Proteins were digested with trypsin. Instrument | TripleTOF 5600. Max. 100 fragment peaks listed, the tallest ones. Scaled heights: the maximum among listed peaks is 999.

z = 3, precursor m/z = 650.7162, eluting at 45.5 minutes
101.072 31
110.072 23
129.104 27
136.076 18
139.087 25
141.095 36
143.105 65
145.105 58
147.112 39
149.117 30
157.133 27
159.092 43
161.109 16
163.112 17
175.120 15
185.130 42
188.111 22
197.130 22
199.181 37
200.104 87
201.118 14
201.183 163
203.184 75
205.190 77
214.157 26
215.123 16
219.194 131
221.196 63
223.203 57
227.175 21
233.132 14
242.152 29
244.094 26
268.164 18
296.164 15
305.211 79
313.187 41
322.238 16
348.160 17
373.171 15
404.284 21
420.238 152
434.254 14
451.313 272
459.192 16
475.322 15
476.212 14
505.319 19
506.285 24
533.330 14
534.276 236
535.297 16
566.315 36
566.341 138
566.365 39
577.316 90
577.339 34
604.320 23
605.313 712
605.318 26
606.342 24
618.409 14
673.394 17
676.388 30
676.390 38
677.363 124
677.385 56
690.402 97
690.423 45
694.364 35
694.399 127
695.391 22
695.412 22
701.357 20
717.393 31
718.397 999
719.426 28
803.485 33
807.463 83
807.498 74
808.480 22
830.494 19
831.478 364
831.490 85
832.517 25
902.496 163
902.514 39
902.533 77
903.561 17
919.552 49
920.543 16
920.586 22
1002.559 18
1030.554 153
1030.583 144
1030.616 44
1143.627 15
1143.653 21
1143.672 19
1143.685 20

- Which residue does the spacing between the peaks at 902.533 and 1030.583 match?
  The observed gap, 128.050, agrees with the residue mass of glutamine (Q), 128.059.

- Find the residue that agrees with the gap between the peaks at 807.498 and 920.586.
  A residue mass of 113.084, that of leucine or isoleucine (L/I), matches the observed gap of 113.088.

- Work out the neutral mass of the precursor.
  1949.127 Da, from (m/z − 1.00728) × 3.

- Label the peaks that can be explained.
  [(451.313, "y1 +K(+304.21)"), (566.341, "y2 +D"), (694.399, "y3 +Q"), (807.498, "y4 +I"), (920.586, "y5 +L"), (420.238, "b1 +(+304.21)-D"), (534.276, "b2 +N"), (605.318, "b3 +A"), (718.397, "b4 +L"), (831.490, "b5 +L"), (902.533, "b6 +A"), (1030.583, "b7 +Q"), (1143.672, "b8 +L"), (676.390, "y3-18"), (677.385, "y3-17"), (903.561, "y5-17"), (1030.616, "y6-18"), (506.285, "a2"), (577.316, "a3"), (803.485, "a5"), (313.187, "int(LAQ)"), (305.211, "cleaved tag")]

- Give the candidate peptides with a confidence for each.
  1. (+304.21)-DNALLAQLIQDK(+304.21) - 0.99

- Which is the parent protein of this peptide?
  Syntaxin binding protein 1 (STXBP1, A0ABI8ALC4), residues 197 to 208.

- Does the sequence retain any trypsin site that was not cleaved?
  Missed cleavages: none.

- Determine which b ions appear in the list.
  b1, b2, b3, b4, b5, b6, b7 and b8.